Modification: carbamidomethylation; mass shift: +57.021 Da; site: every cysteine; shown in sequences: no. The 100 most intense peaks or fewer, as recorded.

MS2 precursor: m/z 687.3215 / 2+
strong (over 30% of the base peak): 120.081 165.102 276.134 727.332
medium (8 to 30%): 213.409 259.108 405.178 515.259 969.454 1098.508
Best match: FQELEPDENPR
Posterior probability: 0.90
Monoisotopic mass: 1372.6259 Da; Backbone bonds with an ion: 4 of 10; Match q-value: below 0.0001; Neutral mass: 1372.628 Da
Peak assignments:
m/z 515.259: y4
m/z 727.332: y6
m/z 969.454: y8
m/z 1098.508: y9
m/z 276.134: b2
m/z 405.178: b3
m/z 259.108: b2-NH3
m/z 120.081: imm(F)

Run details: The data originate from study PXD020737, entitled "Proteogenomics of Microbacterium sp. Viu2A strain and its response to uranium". Taxonomy: Microbacterium sp. Conditions of this sample: strain: Viu2A. Proteolysis was carried out with trypsin. Note that the instrument was Q Exactive HF.